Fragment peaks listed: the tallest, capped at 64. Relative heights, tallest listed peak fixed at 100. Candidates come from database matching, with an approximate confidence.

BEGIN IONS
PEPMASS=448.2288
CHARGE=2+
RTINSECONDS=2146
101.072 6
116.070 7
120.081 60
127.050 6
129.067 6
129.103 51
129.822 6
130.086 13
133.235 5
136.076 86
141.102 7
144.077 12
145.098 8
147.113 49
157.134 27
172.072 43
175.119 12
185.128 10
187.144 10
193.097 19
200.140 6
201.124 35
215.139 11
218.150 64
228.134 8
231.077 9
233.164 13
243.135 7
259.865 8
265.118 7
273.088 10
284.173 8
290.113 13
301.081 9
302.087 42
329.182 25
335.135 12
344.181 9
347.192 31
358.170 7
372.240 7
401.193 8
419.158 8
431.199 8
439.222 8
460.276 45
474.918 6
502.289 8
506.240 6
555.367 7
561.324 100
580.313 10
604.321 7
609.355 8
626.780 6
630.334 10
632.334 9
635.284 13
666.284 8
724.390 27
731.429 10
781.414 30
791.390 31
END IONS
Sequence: NGYTIEAK, very high, 99%
Explained intensity: 60% | Bonds covered: 7 of 7 | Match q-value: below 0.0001 | Protein's organism: Liquorilactobacillus hordei | Measured neutral mass: 894.443 Da
Peak annotations: [(129.103, "y1-H2O"), (130.086, "y1-NH3"), (136.076, "immonium Y"), (144.077, "a2"), (147.113, "y1"), (172.072, "b2"), (187.144, "TI-CO internal"), (200.140, "y2-H2O"), (201.124, "y2-NH3"), (215.139, "TI internal"), (218.150, "y2"), (243.135, "IE internal"), (265.118, "YT internal"), (329.182, "y3-H2O"), (335.135, "b3"), (344.181, "TIE internal"), (347.192, "y3"), (419.158, "b4-NH3"), (439.222, "p-H2O++"), (460.276, "y4"), (561.324, "y5"), (724.390, "y6"), (781.414, "y7")]

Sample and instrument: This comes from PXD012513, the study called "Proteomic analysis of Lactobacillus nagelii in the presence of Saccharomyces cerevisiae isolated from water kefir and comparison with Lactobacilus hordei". The protease here was trypsin. Instrument: Q Exactive HF (fragmentation by HCD).